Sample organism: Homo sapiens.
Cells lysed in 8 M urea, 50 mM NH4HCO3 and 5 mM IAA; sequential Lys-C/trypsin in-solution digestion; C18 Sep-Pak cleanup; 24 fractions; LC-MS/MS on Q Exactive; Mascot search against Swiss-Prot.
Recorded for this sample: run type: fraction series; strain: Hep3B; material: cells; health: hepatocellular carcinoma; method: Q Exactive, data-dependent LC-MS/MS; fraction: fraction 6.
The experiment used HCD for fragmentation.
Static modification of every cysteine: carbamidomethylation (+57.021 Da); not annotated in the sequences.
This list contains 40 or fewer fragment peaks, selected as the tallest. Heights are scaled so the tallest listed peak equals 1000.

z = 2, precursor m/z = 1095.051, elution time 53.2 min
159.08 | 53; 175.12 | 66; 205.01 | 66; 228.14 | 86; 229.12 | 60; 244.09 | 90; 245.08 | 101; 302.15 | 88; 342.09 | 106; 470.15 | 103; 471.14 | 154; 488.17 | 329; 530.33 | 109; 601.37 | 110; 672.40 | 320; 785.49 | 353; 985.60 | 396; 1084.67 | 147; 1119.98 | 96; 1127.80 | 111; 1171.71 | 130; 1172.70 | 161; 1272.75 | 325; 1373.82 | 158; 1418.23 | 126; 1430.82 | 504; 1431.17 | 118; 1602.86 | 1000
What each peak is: 175.12 -> y1, 530.33 -> y4, 601.37 -> y5, 672.40 -> y6, 785.49 -> y7, 985.60 -> y9, 1084.67 -> y10, 1171.71 -> y11, 1272.75 -> y12, 1373.82 -> y13, 1430.82 -> y14, 1602.86 -> y16, 244.09 -> b2, 488.17 -> b4, 342.09 -> b3-NH3, 470.15 -> b4-H2O, 471.14 -> b4-NH3, 159.08 -> int GT, 229.12 -> int EV, 245.08 -> int DE
Candidate: QDDEVGDGTTSVTVLAAELLR
Match confidence: firm
PTMs: none
Explained intensity: 84%
Bonds covered: 14 of 20
Observed mass: 2188.087 Da
Residues whose order the peaks leave open: Q1-D2, D3-E4, G6-D7, T13-V14, E18-L20